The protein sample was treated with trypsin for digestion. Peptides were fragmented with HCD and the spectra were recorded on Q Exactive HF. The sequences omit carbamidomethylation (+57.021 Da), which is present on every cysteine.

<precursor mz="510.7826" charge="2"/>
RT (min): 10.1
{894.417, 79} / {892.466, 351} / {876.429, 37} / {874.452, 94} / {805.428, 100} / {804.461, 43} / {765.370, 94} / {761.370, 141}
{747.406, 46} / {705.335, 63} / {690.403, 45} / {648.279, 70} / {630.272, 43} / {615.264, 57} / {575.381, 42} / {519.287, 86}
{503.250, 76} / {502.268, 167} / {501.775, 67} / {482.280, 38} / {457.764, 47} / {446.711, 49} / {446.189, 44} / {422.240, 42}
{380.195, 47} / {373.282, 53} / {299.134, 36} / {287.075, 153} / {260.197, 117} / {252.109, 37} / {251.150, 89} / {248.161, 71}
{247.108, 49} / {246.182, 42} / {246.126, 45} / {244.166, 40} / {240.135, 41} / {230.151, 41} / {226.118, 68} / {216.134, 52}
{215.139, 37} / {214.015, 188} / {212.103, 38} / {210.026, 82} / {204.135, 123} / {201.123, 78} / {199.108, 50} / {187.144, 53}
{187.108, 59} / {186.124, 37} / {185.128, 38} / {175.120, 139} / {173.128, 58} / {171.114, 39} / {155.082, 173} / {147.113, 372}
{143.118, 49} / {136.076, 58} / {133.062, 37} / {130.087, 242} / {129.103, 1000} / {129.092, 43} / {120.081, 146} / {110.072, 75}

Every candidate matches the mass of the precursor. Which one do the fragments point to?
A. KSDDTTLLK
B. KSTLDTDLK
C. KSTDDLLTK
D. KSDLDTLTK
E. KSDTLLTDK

(A)

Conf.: 0.99
Identified fragments: 129.103 = y(1)-H2O+, 147.113 = y(1)+, 892.466 = y(8)+, 130.087 = y(1)-NH3+, 502.268 = p-NH3++, 761.370 = b(7)+, 260.197 = y(2)+, 805.428 = y(7)+, 874.452 = b(8)+, 648.279 = b(6)+, 501.775 = p-H2O++, 373.282 = y(3)+, 216.134 = b(2)+, 199.108 = b(2)-NH3+, 690.403 = y(6)+, 446.189 = b(4)+, 630.272 = b(6)-H2O+, 575.381 = y(5)+